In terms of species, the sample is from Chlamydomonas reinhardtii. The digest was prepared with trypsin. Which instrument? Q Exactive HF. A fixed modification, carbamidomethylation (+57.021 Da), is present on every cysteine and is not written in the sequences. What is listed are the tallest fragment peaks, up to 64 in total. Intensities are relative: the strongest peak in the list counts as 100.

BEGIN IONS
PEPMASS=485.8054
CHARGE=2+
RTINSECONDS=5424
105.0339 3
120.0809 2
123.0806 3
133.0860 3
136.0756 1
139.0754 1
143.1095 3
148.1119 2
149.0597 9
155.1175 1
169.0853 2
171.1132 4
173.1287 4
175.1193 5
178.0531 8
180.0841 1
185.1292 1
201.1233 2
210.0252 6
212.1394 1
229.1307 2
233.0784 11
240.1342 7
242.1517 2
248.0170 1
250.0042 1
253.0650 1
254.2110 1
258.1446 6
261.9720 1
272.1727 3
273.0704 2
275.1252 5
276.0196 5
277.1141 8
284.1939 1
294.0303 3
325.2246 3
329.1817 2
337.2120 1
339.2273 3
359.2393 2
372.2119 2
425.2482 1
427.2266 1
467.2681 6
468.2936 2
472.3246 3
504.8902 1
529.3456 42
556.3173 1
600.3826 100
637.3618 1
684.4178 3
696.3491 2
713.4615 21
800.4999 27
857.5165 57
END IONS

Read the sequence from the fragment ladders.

The precursor is at m/z 485.8054, its charge is 2+, and its neutral mass is 969.596 Da.

Take water plus a proton (19.018) as the start and read the y series from the C-terminus:
y1 175.1193: +156.1015 = R
y3 359.2393: +184.1200 = possibly A + L/I
y4 472.3246: +113.0853 = L/I
y5 529.3456: +57.0210 = G
y6 600.3826: +71.0370 = A
y7 713.4615: +113.0789 = L/I
y8 800.4999: +87.0384 = S
y9 857.5165: +57.0166 = G
Difference between MH+ and the last y ion: 113.09 = L/I

Stepping through the b ions from the N-terminus, beginning from a proton (1.007):
b2 171.1132: +170.1059 = possibly A + V, or G + L/I
b3 258.1446: +87.0314 = S

Reading, N- to C-terminus: LGSLAGL(184.1200 Da)R (unresolved stretches are given as masses). Read L as L or I.

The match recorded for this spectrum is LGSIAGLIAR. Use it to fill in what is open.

The gap of 184.1200 is IA, calculated 184.121.
The peptide's calculated mass is 969.597 Da.

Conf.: 99%
Explained peaks: 175.1193 y1, 359.2393 y3, 472.3246 y4, 529.3456 y5, 600.3826 y6, 713.4615 y7, 800.4999 y8, 857.5165 y9, 171.1132 b2, 258.1446 b3, 229.1307 y2-NH3, 240.1342 b3-H2O, 173.1287 internal-SI-CO, 185.1292 internal-IA, 201.1233 internal-SI, 242.1517 internal-IAG, 329.1817 internal-GSIA